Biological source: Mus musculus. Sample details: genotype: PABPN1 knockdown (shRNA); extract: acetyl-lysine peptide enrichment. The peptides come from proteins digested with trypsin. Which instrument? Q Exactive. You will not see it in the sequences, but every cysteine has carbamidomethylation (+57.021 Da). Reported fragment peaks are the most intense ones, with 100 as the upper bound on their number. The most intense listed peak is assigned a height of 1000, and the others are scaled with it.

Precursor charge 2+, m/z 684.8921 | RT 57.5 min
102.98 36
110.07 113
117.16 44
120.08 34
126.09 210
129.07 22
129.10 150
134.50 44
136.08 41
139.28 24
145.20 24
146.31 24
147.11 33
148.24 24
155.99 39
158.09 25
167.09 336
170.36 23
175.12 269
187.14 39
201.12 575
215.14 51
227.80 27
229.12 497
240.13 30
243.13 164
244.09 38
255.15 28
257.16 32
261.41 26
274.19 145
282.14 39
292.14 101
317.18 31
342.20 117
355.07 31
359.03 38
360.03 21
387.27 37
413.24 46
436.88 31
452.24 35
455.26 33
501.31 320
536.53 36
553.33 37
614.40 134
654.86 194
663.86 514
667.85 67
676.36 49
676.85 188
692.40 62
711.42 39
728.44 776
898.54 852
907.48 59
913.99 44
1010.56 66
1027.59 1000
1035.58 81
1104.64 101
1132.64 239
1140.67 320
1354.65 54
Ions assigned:
ion	m/z
y1	175.12
y2	274.19
y3	387.27
y4	501.31
y5	614.40
y6	728.44
y7	898.54
y8	1027.59
y9	1140.67
b2	229.12
b3	342.20
y1-NH3	158.09
y2-NH3	257.16
y6-NH3	711.42
y8-NH3	1010.56
a2	201.12
int(LE-CO)	215.14
int(LE)	243.13
int(LEK(+42.01))	413.24
int(NINI)	455.26
K(ac)-NH3 immonium	126.09
Proposed peptides:
* DLLEK(+42.01)NINIVR, probability 0.99
Mass error: -5.6 ppm
Intensity explained: 64%
Backbone bonds with an ion: 9 of 10
Protein's organism: Mus musculus
Observed mass: 1367.770 Da
Specificity: one end was not made by the enzyme
Order not fixed by the main ion series: D1-L2